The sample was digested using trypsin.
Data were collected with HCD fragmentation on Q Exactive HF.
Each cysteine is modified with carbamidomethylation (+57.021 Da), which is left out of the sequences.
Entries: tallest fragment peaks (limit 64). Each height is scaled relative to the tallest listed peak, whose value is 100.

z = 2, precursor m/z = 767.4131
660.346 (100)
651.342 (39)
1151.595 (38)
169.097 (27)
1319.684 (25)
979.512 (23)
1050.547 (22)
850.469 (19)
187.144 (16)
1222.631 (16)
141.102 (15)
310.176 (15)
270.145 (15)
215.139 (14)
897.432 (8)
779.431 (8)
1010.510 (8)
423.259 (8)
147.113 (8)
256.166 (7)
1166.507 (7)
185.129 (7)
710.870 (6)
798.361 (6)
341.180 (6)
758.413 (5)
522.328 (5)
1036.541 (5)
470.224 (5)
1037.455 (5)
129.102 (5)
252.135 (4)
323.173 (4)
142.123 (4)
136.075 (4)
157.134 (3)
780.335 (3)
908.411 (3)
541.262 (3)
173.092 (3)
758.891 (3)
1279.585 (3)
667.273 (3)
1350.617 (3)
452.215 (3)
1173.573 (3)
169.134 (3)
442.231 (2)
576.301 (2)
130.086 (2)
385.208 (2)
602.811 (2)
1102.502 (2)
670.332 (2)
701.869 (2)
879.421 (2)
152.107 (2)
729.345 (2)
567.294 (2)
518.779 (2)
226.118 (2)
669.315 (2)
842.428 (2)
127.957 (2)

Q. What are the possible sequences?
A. LTPATAEAQEVIYK
Estimated probability: 99%
Close rivals: none

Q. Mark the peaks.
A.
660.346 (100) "y12(2+)"
651.342 (39) "y12-H2O(2+)"
1151.595 (38) "y10"
169.097 (27) "internal PA"
1319.684 (25) "y12"
979.512 (23) "y8"
1050.547 (22) "y9"
850.469 (19) "y7"
187.144 (16) "a2"
1222.631 (16) "y11"
141.102 (15) "internal PA-CO"
310.176 (15) "y2"
270.145 (15) "internal TPA"
215.139 (14) "b2"
897.432 (8) "n/a"
779.431 (8) "y6"
1010.510 (8) "n/a"
423.259 (8) "y3"
147.113 (8) "y1"
256.166 (7) "n/a"
1166.507 (7) "n/a"
185.129 (7) "n/a"
710.870 (6) "y13(2+)"
798.361 (6) "n/a"
341.180 (6) "internal PATA"
758.413 (5) "precursor-H2O(2+)"
522.328 (5) "y4"
1036.541 (5) "n/a"
470.224 (5) "internal PATAE"
1037.455 (5) "n/a"
129.102 (5) "y1-H2O"
252.135 (4) "internal TPA-H2O"
323.173 (4) "n/a"
142.123 (4) "n/a"
136.075 (4) "Imm-Y"
157.134 (3) "n/a"
780.335 (3) "n/a"
908.411 (3) "n/a"
541.262 (3) "internal PATAEA"
173.092 (3) "internal AT"
758.891 (3) "precursor-NH3(2+)"
1279.585 (3) "n/a"
667.273 (3) "n/a"
1350.617 (3) "n/a"
452.215 (3) "n/a"
1173.573 (3) "n/a"
169.134 (3) "n/a"
442.231 (2) "n/a"
576.301 (2) "y10(2+)"
130.086 (2) "y1-NH3"
385.208 (2) "n/a"
602.811 (2) "y11-H2O(2+)"
1102.502 (2) "n/a"
670.332 (2) "n/a"
701.869 (2) "y13-H2O(2+)"
879.421 (2) "n/a"
152.107 (2) "n/a"
729.345 (2) "n/a"
567.294 (2) "y10-H2O(2+)"
518.779 (2) "n/a"
226.118 (2) "n/a"
669.315 (2) "n/a"
842.428 (2) "n/a"
127.957 (2) "n/a"
Probably co-isolated: IAALEEQLDM[Oxidation]ETR [z=2] - 185.129 b2, 256.166 b3, 667.273 y5, 908.411 y7, 1037.455 y8, 1166.507 y9, 1279.585 y10, 1350.617 y11